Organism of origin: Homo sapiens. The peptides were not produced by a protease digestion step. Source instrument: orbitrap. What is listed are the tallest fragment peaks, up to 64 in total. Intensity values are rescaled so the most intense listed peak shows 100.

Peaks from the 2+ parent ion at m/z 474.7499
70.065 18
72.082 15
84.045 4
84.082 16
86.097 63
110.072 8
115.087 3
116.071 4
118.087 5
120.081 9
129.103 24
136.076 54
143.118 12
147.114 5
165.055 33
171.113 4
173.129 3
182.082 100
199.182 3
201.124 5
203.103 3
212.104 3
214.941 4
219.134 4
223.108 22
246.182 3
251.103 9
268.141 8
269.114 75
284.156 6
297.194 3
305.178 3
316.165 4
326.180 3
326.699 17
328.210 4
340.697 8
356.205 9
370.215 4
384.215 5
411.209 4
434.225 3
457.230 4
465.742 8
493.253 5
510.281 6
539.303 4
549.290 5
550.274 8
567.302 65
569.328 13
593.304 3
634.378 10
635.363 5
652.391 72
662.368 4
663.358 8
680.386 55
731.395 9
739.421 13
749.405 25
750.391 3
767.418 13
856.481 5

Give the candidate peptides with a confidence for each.
QRAPGGLSY - firm

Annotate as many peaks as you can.
182.082 = y1; 269.114 = y2; 356.205 = b3; 510.281 = b5; 567.302 = b6; 284.156 = b6(2+); 680.386 = b7; 340.697 = b7(2+); 767.418 = b8; 384.215 = b8(2+); 251.103 = y2-H2O; 268.141 = b2-NH3; 493.253 = b5-NH3; 549.290 = b6-H2O; 550.274 = b6-NH3; 663.358 = b7-NH3; 749.405 = b8-H2O; 750.391 = b8-NH3; 328.210 = a3; 539.303 = a6; 652.391 = a7; 739.421 = a8; 465.742 = p-H2O(2+); 143.118 = int. GL-CO; 171.113 = int. GL; 173.129 = int. LS-CO; 201.124 = int. LS; 212.104 = int. PGG; 70.065 = Imm-P; 84.045 = Imm-Q-NH3; 86.097 = Imm-L/I; 136.076 = Imm-Y